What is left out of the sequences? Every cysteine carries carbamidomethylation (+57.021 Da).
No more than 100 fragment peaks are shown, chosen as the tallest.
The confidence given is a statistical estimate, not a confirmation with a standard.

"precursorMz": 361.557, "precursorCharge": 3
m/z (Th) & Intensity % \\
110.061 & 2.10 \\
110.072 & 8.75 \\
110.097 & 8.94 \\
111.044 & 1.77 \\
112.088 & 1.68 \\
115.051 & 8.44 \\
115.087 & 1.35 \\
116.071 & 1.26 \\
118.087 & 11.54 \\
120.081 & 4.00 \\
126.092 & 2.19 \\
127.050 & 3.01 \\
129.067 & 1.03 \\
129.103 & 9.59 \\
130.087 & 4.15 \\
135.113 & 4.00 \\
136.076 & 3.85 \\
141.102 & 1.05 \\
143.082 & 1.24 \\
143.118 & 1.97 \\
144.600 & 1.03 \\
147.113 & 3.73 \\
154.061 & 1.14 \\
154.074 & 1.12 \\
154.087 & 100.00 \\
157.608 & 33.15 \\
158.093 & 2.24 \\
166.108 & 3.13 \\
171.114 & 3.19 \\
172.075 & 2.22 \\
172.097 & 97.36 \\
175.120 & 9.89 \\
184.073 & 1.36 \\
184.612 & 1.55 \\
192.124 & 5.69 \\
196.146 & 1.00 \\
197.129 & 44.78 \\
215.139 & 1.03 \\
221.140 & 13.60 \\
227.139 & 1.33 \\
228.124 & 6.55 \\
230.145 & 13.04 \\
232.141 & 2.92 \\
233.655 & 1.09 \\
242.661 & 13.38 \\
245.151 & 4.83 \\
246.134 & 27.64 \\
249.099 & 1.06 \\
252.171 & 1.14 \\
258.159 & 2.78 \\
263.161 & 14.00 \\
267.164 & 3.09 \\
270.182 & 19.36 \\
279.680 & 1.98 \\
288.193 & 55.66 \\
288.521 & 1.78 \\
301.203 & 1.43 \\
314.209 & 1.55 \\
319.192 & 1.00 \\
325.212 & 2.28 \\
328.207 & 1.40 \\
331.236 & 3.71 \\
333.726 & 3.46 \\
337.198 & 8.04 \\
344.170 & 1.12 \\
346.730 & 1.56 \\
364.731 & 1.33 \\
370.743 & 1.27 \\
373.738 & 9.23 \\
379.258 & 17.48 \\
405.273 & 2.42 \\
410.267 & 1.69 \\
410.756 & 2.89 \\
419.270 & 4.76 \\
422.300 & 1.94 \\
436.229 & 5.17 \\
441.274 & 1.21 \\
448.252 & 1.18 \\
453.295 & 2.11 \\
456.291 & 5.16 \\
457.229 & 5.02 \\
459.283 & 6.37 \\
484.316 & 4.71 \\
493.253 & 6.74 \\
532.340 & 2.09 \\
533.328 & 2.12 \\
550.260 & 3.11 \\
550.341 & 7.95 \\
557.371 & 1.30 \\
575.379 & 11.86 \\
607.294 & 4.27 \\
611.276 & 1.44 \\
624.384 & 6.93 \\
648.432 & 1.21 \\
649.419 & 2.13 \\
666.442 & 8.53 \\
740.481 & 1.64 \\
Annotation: {"y1 +R": 175.120, "y2 +G": 232.141, "y4 +RA": 459.283, "y4++": 230.145, "b3 +LSL": 314.209, "b6 +RGP": 624.384, "y1-NH3": 158.093, "imm(R-NH3)": 112.088}
Peptide call: LSLRGPRAGR (0.85)
Calculated monoisotopic mass: 1081.6469 Da
Share of listed intensity explained: 6%
Bond coverage: 4 of 9
Source protein: Rho GTPase-activating protein SYDE1 (SYDE1, Q6ZW31)
Species: Homo sapiens
Observed mass: 1081.649 Da
Order taken from the database: L1-L3, R4-P6, R7-A8

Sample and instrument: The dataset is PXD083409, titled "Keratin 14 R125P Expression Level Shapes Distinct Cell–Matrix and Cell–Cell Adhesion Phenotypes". The sample originates from Homo sapiens. The sample: material: integrin adhesion complexes from keratinocytes; time: 72 h culture; extract: DTBP-crosslinked integrin adhesion complex isolation, in-gel trypsin digestion. The protease here was trypsin. For these measurements the instrument was Q Exactive HF.